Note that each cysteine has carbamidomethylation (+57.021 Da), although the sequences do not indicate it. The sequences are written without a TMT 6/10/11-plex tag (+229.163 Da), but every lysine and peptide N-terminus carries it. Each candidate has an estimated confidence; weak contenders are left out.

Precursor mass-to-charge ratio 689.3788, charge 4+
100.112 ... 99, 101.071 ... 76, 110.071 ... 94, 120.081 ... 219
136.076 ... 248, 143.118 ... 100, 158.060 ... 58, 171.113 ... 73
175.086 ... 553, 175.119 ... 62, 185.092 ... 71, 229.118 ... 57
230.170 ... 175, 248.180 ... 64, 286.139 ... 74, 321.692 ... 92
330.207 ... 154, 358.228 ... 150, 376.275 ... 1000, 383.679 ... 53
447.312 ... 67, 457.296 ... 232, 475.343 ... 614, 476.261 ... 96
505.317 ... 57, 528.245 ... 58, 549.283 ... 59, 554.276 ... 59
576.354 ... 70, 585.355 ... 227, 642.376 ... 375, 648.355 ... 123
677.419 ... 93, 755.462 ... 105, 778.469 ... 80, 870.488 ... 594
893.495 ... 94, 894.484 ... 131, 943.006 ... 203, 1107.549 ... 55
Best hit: QVQGIDPPFADHTLIDTW[Oxidation]VK
Conf.: highly likely
PTMs: oxidation on W18 | Formula: C121[13C]8H198N28[15N]2O36 | Mass error: +2.4 ppm | Backbone bonds with an ion: 12 of 19 | Source protein: Uncharacterized protein (DQK91_06495, A0A6P1ZLJ5) | Location: 62-81 | Protein's organism: Oceanidesulfovibrio marinus | Neutral mass: 2753.486 Da | Stretches of unproven order: P8-I15
Fragment assignments: 101.07 is Q immonium; 110.07 is H immonium; 120.08 is F immonium; 143.12 is internal GI-CO; 171.11 is internal GI; 229.12 is internal ID; 230.17 is intact tag; 286.14 is internal GID; 358.23 is b1; 376.28 is y1; 457.30 is b2; 475.34 is y2; 528.25 is internal PPFAD; 585.36 is b3; 642.38 is b4; 677.42 is y3; 755.46 is b5; 778.47 is y4; 870.49 is b6; 893.50 is y5; 894.48 is y13++; 943.01 is y14++

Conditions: Sample source (organism): Oceanidesulfovibrio marinus. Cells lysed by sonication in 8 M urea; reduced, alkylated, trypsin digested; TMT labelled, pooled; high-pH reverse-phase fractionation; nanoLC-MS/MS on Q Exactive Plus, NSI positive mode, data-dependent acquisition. The sample: run type: fraction series; strain: CS1; material: cells. The digestion used trypsin. Measured on Q Exactive Plus (HCD).